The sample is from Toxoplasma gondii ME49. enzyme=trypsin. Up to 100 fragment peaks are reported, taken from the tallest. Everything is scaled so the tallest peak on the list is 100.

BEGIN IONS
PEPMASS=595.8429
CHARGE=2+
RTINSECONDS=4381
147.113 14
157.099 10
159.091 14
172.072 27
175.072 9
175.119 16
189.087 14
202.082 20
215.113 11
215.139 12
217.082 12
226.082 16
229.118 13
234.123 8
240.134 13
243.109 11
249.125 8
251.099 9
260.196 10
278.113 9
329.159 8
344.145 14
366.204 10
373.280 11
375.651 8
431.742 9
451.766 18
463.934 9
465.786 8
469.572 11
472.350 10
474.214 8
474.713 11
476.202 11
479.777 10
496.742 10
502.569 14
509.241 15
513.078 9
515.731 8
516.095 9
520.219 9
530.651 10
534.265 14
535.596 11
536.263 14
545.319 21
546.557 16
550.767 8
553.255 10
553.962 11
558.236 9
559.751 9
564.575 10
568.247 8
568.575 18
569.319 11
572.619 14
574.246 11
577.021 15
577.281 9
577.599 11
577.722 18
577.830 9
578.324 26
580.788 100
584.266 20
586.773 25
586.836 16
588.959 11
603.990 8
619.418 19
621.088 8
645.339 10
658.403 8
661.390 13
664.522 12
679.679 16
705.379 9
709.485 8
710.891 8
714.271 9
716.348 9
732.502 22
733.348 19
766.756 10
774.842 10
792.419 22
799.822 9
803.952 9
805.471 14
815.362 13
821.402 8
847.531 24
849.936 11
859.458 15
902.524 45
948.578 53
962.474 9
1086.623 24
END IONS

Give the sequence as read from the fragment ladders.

Precursor m/z 595.8429, charge 2+, neutral mass 1189.671 Da.

y ions read from the C-terminal end; the starting point is water plus a proton (19.018):
y1 147.113: +128.095 = K
y2 260.196: +113.083 = L/I
y3 373.280: +113.084 = L/I
y4 472.350: +99.070 = V
y5 619.418: +147.068 = F
y6 732.502: +113.084 = L/I
y7 847.531: +115.029 = D
y8 948.578: +101.047 = T
Intact peptide (MH+) less the final y ion: 242.10 = maybe N + Q; order not shown

b ladder, starting at 1.007 for a proton, read from the N-terminus:
b2 172.072: +171.065 = maybe G + N; order not shown
b3 243.109: +71.037 = A

What the steps support is {171.065}ATDLFVLLK; they leave the rest open. Read L as L or I.

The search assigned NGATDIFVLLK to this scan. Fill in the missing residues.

- NG: calculated 171.064, observed 171.065
Whole peptide: calculated 1189.671 Da, measured 1189.671.

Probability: 99%
What each peak is: 147.113 y1, 260.196 y2, 373.280 y3, 472.350 y4, 619.418 y5, 732.502 y6, 847.531 y7, 948.578 y8, 172.072 b2, 243.109 b3, 465.786 y8-H2O++, 226.082 b3-NH3, 215.113 a3, 586.836 parent-H2O++